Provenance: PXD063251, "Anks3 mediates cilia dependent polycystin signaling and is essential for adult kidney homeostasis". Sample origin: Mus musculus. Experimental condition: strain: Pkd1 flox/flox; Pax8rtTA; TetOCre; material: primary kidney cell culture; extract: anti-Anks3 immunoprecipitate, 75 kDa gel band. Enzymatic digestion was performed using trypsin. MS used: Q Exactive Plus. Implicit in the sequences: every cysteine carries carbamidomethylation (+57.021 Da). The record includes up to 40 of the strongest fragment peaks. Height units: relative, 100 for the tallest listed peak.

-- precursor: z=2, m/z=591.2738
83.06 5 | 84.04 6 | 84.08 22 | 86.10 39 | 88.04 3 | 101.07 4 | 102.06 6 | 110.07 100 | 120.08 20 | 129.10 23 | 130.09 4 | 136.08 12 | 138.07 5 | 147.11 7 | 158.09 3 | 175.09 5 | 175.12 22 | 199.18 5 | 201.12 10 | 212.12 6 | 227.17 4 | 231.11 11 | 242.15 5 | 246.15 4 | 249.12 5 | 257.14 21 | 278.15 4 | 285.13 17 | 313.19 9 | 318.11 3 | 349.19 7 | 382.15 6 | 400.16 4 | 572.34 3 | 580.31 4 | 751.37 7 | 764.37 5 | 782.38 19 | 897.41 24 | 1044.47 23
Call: HFDW[Oxidation]LYER - 90%
Modified residues: oxidation on W4
Formula: C56H72N14O15
Share of listed intensity explained: 68%
Backbone bonds with an ion: 5 of 7
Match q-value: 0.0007
Neutral mass: 1180.533 Da
Order not fixed by the main ion series: L5-E7
Fragment ions:
m/z 84.04: Imm-E-H2O
m/z 86.10: Imm-L/I
m/z 88.04: Imm-D
m/z 102.06: Imm-E
m/z 110.07: Imm-H
m/z 120.08: Imm-F
m/z 136.08: Imm-Y
m/z 158.09: y1-NH3
m/z 175.12: y1
m/z 257.14: a2
m/z 285.13: b2
m/z 318.11: internal-DW[Oxidation]
m/z 382.15: b3-H2O
m/z 400.16: b3
m/z 580.31: y4
m/z 764.37: y5-H2O
m/z 782.38: y5
m/z 897.41: y6
m/z 1044.47: y7